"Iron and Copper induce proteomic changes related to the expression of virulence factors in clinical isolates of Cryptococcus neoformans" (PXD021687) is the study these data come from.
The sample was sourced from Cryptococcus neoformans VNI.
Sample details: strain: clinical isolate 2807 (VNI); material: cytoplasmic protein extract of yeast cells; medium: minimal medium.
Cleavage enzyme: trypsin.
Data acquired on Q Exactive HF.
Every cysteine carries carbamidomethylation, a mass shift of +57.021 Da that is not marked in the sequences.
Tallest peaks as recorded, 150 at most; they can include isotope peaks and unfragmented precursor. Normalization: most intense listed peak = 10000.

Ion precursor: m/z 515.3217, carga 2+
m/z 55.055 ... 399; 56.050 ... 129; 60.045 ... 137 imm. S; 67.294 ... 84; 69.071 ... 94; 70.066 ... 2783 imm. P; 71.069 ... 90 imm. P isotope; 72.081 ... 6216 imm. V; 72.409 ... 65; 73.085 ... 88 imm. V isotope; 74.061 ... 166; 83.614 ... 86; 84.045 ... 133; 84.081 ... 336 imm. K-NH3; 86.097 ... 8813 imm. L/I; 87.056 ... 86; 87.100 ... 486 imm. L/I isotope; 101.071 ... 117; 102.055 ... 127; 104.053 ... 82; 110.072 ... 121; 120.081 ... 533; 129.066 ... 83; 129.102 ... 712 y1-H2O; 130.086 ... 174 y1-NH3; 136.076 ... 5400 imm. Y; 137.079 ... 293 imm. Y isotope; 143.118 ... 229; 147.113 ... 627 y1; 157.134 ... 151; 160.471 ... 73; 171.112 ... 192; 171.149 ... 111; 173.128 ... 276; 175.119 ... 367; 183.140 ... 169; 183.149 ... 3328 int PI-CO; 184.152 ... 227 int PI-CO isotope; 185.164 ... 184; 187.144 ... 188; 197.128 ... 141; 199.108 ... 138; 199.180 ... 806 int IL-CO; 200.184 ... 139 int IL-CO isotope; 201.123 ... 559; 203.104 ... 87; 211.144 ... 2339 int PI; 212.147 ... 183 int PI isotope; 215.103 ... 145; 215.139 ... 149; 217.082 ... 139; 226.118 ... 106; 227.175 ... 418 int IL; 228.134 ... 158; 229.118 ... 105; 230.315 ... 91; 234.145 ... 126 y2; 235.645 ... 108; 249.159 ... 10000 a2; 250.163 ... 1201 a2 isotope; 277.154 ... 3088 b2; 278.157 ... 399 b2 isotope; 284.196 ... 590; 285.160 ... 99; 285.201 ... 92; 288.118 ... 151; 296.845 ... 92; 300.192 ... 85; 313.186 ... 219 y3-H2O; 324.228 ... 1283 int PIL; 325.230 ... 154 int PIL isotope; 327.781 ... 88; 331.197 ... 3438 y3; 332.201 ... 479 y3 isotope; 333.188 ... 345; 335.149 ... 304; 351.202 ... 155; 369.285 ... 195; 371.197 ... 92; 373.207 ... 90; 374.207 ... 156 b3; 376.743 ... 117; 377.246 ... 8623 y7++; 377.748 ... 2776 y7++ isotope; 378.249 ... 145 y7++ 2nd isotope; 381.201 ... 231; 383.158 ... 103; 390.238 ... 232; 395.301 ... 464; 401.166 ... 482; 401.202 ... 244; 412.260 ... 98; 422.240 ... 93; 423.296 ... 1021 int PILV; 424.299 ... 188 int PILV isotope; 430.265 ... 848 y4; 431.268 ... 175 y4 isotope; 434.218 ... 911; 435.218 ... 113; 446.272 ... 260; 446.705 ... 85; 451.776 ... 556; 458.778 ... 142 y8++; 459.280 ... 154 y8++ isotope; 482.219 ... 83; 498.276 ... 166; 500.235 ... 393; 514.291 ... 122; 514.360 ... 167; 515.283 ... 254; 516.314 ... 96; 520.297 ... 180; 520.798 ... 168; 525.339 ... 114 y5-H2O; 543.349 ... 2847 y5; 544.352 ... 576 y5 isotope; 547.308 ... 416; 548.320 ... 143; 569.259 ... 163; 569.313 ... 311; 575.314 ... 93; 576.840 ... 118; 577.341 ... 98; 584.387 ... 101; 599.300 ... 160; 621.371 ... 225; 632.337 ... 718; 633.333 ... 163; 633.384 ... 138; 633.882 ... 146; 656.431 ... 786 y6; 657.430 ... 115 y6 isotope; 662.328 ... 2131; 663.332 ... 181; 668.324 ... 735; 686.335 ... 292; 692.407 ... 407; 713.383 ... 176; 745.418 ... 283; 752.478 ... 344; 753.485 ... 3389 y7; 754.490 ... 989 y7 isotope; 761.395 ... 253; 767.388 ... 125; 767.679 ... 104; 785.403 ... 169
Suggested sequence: LYPILVPSK
ID confidence: 99%
PTMs: none
Calculated monoisotopic mass: 1028.6270 Da
Precursor mass error: +1.8 ppm
Backbone bonds with an ion: 8 of 8
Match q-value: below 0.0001
Organism: Cryptococcus neoformans
Residues the ladder does not order: none
Another precursor seems to contribute: VPTSDVSVVDLVCR/3 at m/z 515.94, with y1 175.119, b2 197.128, y2 335.149, y3 434.218, b5 500.235, b6 599.300, y5 662.328, b7 686.335, y6 761.395, b8 785.403